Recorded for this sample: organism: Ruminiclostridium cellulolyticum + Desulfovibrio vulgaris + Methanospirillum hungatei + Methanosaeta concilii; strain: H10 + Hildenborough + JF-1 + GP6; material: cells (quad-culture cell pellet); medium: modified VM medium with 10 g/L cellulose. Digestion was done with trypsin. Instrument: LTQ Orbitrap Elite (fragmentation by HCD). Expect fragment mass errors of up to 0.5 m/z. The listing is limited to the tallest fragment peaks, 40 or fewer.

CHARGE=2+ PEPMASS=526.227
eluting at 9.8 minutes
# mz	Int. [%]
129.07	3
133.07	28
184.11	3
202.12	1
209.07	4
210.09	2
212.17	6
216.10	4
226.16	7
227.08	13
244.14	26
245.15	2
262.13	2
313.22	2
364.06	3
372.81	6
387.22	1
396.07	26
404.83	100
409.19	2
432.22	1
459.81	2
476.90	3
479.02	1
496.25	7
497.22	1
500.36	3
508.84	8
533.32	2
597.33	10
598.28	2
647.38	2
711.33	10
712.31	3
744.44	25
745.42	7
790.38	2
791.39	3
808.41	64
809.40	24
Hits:
* DQPNTSM(+15.99)SR [99%]
PTMs: oxidation on M7
Molecular formula: C39H66N14O18S
Calculated monoisotopic mass: 1050.4400 Da
Explained intensity: 66%
Bonds covered: 6 of 8
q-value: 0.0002
Protein: Endoglucanase F (celCCF, P37698)
Precursor neutral mass: 1050.439 Da
Peak assignments: 216.10: a2, 226.16: b2-H2O, 227.08: b2-NH3, 244.14: b2, 262.13: y2, 313.22: a3, 404.83: y7++, 409.19: y3, 496.25: y4, 497.22: y4 isotope, 597.33: y5, 598.28: y5 isotope, 711.33: y6, 712.31: y6 isotope, 791.39: y7-NH3, 808.41: y7, 809.40: y7 isotope